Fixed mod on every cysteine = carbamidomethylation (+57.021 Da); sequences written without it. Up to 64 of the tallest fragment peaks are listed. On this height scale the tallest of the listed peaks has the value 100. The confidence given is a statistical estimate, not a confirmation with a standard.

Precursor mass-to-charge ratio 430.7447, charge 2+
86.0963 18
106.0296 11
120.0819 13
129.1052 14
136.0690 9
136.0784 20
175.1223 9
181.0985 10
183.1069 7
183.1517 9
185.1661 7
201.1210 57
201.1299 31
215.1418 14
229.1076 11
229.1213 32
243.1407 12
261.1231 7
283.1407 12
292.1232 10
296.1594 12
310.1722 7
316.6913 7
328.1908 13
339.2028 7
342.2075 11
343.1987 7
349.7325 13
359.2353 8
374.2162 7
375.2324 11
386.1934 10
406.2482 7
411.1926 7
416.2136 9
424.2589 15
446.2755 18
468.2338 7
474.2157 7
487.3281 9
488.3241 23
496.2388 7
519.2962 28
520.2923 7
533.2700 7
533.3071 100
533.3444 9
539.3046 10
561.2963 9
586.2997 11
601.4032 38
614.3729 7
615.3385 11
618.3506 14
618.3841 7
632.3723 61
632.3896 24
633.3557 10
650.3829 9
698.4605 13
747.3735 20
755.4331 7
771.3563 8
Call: DLVSSLAR, probability 99%
Mods: none
Molecular formula: C36H65N11O13
Source protein: Alpha-L-iduronidase (IDUA, P35475)
Organism: Homo sapiens
Observed mass: 859.475 Da
Marked peaks:
86.0963 18 immonium L/I
106.0296 11 ?
120.0819 13 ?
129.1052 14 ?
136.0690 9 ?
136.0784 20 ?
175.1223 9 y1
181.0985 10 ?
183.1069 7 ?
183.1517 9 ?
185.1661 7 ?
201.1210 57 a2
201.1299 31 ?
215.1418 14 ?
229.1076 11 ?
229.1213 32 b2
243.1407 12 ?
261.1231 7 ?
283.1407 12 ?
292.1232 10 ?
296.1594 12 ?
310.1722 7 b3-H2O
316.6913 7 y6++
328.1908 13 b3
339.2028 7 ?
342.2075 11 y3-NH3
343.1987 7 ?
349.7325 13 ?
359.2353 8 y3
374.2162 7 ?
375.2324 11 ?
386.1934 10 ?
406.2482 7 ?
411.1926 7 ?
416.2136 9 ?
424.2589 15 ?
446.2755 18 y4
468.2338 7 ?
474.2157 7 ?
487.3281 9 ?
488.3241 23 ?
496.2388 7 ?
519.2962 28 ?
520.2923 7 ?
533.2700 7 ?
533.3071 100 y5
533.3444 9 ?
539.3046 10 ?
561.2963 9 ?
586.2997 11 ?
601.4032 38 ?
614.3729 7 y6-H2O
615.3385 11 b6
618.3506 14 ?
618.3841 7 ?
632.3723 61 y6
632.3896 24 ?
633.3557 10 ?
650.3829 9 ?
698.4605 13 ?
747.3735 20 ?
755.4331 7 ?
771.3563 8 ?

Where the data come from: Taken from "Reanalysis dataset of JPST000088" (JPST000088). Sample from Homo sapiens. Protein digestion was performed with trypsin. Instrument for these spectra: TripleTOF 5600.